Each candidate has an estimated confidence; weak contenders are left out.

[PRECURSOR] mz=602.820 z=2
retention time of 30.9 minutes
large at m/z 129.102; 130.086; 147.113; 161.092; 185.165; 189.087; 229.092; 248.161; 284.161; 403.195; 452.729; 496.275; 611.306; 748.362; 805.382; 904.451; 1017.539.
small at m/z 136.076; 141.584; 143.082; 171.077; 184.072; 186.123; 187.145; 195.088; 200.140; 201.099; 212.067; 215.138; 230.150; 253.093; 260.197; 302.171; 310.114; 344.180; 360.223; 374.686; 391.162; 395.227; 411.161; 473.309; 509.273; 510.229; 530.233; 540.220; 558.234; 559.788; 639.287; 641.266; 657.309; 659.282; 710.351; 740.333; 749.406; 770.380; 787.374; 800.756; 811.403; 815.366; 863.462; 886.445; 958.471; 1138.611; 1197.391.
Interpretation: NNINEFINVK
Reliability: 90%
PTMs: none
Chemical formula: C53H85N15O17
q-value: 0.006
Observed mass: 1203.625 Da
Stretches of unproven order: N4-F6, N8-V9
What each peak is: 129.102 = y1-H2O; 130.086 = y1-NH3; 147.113 = y1; 201.099 = a2; 212.067 = b2-NH3; 229.092 = b2; 360.223 = y3; 473.309 = y4; 863.462 = y7
Probable second peptide in the scan: STLVGHDTFTK, 2+, precursor 603.31. Ions: 189.087 = b2; 248.161 = y2; 302.171 = b3; 395.227 = y3; 496.275 = y4; 611.306 = y5; 748.362 = y6; 805.382 = y7; 904.451 = y8; 1017.539 = y9

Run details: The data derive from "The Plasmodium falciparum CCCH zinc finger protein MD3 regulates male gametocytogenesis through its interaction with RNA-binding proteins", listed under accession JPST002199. BioID proximity labelling in gametocytes, streptavidin enrichment of biotinylated proteins, then LC-MS/MS proteomics. Recorded for this sample: organism: Plasmodium falciparum. Digest: trypsin. Peptide fragmentation: HCD.